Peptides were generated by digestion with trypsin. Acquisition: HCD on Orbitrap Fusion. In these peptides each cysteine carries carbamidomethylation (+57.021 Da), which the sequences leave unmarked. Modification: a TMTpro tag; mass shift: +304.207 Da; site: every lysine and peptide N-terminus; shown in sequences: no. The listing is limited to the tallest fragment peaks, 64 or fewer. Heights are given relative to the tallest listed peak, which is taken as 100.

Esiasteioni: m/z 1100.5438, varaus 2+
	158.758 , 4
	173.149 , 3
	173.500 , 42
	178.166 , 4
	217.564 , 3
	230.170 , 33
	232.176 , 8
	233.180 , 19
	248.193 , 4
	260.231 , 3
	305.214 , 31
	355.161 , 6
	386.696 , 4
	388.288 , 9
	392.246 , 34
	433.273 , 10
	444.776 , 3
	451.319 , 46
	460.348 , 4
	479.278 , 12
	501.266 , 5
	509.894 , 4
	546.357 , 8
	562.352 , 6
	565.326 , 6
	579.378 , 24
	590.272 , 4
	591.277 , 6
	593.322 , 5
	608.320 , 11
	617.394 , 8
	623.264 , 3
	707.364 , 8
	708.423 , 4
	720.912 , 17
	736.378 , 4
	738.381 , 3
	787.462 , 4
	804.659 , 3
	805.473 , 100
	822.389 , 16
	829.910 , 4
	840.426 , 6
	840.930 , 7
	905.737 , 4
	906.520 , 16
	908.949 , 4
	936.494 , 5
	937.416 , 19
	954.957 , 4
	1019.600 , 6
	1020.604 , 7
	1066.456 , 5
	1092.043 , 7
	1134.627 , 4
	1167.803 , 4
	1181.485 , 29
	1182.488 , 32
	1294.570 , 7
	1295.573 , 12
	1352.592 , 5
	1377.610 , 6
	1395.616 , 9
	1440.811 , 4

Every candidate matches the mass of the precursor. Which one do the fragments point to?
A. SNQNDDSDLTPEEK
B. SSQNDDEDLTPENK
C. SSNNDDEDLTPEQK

Answer: C, SSNNDDEDLTPEQK.

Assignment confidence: 99%
Fragment annotation:
- 805.47: y4
- 451.32: y1
- 392.25: b1
- 1182.49: b8 M+1
- 305.21: tag ion
- 1181.49: b8
- 579.38: y2
- 937.42: b6
- 822.39: b5
- 906.52: y5
- 479.28: b2
- 1395.62: b10
- 707.36: b4
- 1294.57: b9
- 1020.60: y6 M+1
- 562.35: y2-NH3
- 1019.60: y6
- 1377.61: b10-H2O
- 565.33: a3
- 355.16: PEQ internal
- 593.32: b3
- 1066.46: b7
- 708.42: y3
- 1134.63: y7
- 787.46: y4-H2O